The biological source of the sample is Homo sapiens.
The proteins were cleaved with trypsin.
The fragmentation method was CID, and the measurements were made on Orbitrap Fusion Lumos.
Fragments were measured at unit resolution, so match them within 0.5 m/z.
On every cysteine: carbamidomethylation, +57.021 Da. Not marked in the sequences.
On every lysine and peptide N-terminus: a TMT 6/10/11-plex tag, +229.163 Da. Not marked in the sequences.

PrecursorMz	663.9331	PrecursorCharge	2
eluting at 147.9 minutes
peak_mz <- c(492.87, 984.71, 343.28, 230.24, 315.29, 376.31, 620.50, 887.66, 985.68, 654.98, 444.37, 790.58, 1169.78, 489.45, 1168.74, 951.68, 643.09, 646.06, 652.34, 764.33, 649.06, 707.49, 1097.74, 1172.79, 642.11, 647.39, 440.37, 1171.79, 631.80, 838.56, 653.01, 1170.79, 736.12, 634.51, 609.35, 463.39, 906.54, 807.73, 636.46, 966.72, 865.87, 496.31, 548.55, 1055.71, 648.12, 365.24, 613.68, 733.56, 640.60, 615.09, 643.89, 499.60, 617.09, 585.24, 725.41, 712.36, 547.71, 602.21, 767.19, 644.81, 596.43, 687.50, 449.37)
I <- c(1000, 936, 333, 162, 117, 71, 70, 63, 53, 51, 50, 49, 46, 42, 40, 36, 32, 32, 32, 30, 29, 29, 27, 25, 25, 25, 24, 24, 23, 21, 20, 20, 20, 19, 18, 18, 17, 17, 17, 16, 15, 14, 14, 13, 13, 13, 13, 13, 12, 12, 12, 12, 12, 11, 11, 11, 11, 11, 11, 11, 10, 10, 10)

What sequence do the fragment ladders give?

Precursor record: m/z 663.9331 | charge 2+ | neutral mass 1325.852 Da.

y series from the C-terminal end, starting value H2O + H+ (19.018):
y1 376.31: +357.29 = K(+229.16)
y2 489.45: +113.14 = L/I
y3 620.50: +131.05 = M
y5 790.58: +170.08 = a mass that would fit A + V, or G + L/I
y6 887.66: +97.08 = P
y7 984.71: +97.05 = P
Remaining mass between the last y ion and MH+: 342.15 = L/I with the terminal +229.16

Series: b; read from: N-terminus; start: a proton (1.007):
b1 343.28: +342.27 = L/I with the terminal +229.16
b2 440.37: +97.09 = P
b ion 707.49: +267.12 = a stretch that the mass alone does not identify
b ion 838.56: +131.07 = M
b ion 951.68: +113.12 = L/I
Mass difference, last b ion to MH+ minus H2O: 357.17 = K(+229.16)

From these steps alone: LPP[170.08]MLK. Read L as L or I.

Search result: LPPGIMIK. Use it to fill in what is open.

GI accounts for the 170.08 gap (calc. 170.106).
Total: 1325.851 Da calculated, 1325.852 Da from the precursor.

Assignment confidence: 99%
Assignments: 376.31 = y1, 489.45 = y2, 620.50 = y3, 790.58 = y5, 887.66 = y6, 444.37 = y6²⁺, 984.71 = y7, 492.87 = y7²⁺, 343.28 = b1, 440.37 = b2, 707.49 = b5, 838.56 = b6, 951.68 = b7, 315.29 = a1, 654.98 = parent-H2O²⁺, 985.68 = y7 M+1